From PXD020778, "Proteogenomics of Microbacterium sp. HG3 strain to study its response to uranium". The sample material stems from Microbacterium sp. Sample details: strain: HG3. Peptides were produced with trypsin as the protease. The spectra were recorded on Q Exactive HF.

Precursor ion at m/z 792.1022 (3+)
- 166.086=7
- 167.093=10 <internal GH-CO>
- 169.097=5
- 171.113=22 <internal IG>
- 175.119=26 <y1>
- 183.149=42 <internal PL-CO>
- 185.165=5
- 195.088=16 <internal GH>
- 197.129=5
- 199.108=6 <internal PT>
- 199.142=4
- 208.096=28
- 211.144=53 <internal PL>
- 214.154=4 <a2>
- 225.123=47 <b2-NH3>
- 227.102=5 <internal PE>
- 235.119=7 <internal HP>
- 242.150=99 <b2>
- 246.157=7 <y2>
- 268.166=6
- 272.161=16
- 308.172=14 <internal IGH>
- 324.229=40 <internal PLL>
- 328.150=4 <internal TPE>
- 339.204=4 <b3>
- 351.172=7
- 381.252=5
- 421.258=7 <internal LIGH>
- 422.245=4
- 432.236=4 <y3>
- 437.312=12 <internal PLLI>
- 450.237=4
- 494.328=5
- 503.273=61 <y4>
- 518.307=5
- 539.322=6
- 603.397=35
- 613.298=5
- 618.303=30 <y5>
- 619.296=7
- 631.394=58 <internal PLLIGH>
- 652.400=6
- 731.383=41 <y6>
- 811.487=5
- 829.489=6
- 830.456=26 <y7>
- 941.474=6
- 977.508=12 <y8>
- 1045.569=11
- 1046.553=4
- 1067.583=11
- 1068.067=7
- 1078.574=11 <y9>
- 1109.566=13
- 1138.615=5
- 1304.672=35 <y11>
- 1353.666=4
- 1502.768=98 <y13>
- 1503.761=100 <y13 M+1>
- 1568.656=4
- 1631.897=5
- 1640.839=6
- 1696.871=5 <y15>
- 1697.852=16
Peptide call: IQPLLIGHPTPETFVIDAWAR
Estimated probability: 99%
Modifications: none
Formula: C112H172N28O29
Calculated mass: 2373.2845 Da
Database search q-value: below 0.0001
Order not shown by the fragments: I1-Q2, G7-H8, P9-T10, P11-E12